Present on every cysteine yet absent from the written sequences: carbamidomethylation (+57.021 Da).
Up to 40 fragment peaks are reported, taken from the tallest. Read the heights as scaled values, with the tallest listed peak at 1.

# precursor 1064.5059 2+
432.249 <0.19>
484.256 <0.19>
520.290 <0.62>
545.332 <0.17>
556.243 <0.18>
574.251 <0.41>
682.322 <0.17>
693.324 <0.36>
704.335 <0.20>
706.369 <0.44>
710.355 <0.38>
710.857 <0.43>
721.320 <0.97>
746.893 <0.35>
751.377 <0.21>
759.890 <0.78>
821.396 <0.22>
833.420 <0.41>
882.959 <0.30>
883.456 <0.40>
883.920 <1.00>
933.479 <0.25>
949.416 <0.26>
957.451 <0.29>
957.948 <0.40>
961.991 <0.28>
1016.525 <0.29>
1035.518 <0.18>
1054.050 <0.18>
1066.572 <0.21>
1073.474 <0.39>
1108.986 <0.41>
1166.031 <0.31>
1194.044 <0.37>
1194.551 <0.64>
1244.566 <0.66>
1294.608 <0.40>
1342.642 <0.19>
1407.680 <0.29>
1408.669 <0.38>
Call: VDFPDFPEFGGVDWPTFR
Estimated confidence: 90%
Could also be: nothing close
Molecular formula: C103H134N22O28 | Calculated mass: 2126.9738 Da | Matched intensity: 36% | Backbone bonds with an ion: 7 of 17 | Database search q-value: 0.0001 | Order not shown by the fragments: V1-D2, P4-D5, P7-V12, P15-R18
Ion assignments: y4 = 520.290, y5 = 706.369, y6 = 821.396, y12 = 1407.680, y12^2+ = 704.335, y15^2+ = 883.920, y16^2+ = 957.451, b5 = 574.251, b6 = 721.320, b5-18 = 556.243, a6 = 693.324, y16^2+ iso1 = 957.948

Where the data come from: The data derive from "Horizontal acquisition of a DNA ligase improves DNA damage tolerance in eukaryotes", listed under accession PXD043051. Organism: Adineta vaga. Recorded for this sample: material: whole animal soluble protein extract. Digested with trypsin. The instrument used was timsTOF Pro.